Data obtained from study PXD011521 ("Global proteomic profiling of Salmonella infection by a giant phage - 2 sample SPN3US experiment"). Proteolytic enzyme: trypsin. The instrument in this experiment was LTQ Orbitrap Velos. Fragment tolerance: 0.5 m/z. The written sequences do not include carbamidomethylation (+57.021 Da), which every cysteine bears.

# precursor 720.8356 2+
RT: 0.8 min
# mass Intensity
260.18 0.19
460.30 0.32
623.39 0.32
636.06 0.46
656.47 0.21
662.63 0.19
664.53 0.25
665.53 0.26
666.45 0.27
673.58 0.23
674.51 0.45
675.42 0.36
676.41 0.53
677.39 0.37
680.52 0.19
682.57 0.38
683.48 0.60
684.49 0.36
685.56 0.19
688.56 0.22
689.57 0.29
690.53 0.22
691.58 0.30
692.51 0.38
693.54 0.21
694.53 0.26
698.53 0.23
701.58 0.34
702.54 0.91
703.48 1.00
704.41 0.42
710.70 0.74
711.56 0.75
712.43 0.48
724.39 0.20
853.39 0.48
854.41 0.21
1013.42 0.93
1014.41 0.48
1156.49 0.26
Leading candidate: LGNE[Methyl]CETYAELK [0.75] / LGNE[Methyl]CETYAEIK [0.15]
Precursor neutral mass: 1439.657 Da
Marked peaks (first sequence): 260.18 y2; 460.30 y4; 623.39 y5; 636.06 y10++; 664.53 y11++; 711.56 p-H2O++; 724.39 y6; 853.39 y7; 854.41 y7 iso1; 1013.42 y8; 1014.41 y8 iso1; 1156.49 y9